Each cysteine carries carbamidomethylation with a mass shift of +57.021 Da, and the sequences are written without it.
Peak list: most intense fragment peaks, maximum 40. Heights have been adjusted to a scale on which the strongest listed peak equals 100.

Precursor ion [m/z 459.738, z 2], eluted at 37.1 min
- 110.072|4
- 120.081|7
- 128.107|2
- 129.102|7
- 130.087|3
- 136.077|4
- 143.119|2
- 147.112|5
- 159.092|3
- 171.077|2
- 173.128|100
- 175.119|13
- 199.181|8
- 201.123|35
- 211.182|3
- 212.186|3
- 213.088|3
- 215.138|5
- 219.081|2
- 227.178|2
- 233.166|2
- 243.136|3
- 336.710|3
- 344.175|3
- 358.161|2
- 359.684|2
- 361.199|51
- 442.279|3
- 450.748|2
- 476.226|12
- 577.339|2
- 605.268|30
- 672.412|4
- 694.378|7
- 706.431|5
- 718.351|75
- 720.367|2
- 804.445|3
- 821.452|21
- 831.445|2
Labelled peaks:
m/z 159.09: Imm-W
m/z 173.13: a2
m/z 175.12: y1
m/z 199.18: internal LL-CO
m/z 201.12: b2
m/z 215.14: internal LE-CO
m/z 227.18: internal LL
m/z 243.14: internal LE
m/z 344.18: y2-NH3
m/z 358.16: internal LED
m/z 359.68: y5^2
m/z 361.20: y2
m/z 476.23: y3
m/z 605.27: y4
m/z 718.35: y5
Ranked matches:
#1 SLLEDWR, 0.99
Formula: C41H63N11O13
Monoisotopic mass: 917.4607 Da
Observed mass: 917.461 Da
Order not fixed by the main ion series: S1-L2

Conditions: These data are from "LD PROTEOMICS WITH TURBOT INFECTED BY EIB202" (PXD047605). Sample source (organism): Scophthalmus maximus. Conditions of this sample: material: liver lipid droplets; time: 48 hours post-injection; treatment: PBS injection (control). Enzyme: trypsin. Instrument and fragmentation method: Q Exactive HF, HCD.